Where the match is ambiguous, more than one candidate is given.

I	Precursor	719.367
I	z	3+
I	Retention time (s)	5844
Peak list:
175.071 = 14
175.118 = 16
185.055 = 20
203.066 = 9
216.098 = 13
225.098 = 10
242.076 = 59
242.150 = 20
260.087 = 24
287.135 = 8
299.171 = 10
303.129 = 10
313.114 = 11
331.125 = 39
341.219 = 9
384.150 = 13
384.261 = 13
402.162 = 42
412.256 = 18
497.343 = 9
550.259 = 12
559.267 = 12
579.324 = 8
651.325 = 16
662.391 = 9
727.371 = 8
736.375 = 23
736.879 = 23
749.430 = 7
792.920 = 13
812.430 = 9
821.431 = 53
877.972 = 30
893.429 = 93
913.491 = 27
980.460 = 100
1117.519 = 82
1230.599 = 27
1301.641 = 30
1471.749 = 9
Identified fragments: y_1 = 175.12; y_7 = 893.43; y_8 = 980.46; y_9 = 1117.52; y_9++ = 559.27; y_10 = 1230.60; y_11 = 1301.64; y_11++ = 651.33; y_13 = 1471.75; y_13++ = 736.38; y_14++ = 792.92; y_15++ = 821.43; y_16++ = 877.97; y_17++ = 913.49; b_2 = 203.07; b_3 = 260.09; b_4 = 331.13; b_5 = 402.16; y_9-H2O++ = 550.26; y_13-H2O++ = 727.37; y_15-H2O++ = 812.43; b_2-H2O = 185.06; b_3-H2O = 242.08; b_4-H2O = 313.11; b_5-H2O = 384.15; a_2 = 175.07; a_4 = 303.13; internal SGA = 216.10; internal HS = 225.10; internal ALG = 242.15; internal SGAA = 287.14; internal AQV = 299.17; internal LGLG = 341.22; y_13++ M+1 = 736.88
Candidate peptides:
* DSGAALGLGIALHSPC[Carbamidomethyl]YAQVR: 0.99
PTMs: carbamidomethylation on C16; Formula: C93H150N28O29S; Matched intensity: 93%; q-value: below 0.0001; Species: Homo sapiens; Neutral mass: 2155.079 Da; Order taken from the database: D1-S2, G9-I10, P15-V20

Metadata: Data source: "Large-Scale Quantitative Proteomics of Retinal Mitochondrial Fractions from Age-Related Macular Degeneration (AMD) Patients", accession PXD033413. The sample was sourced from Homo sapiens. The sample: material: retinal pigment epithelium, organelle-enriched fraction; clinical group: no AMD (Minnesota Grading System stage 1). Proteins were subjected to digestion with trypsin. MS instrument: Orbitrap Fusion Lumos.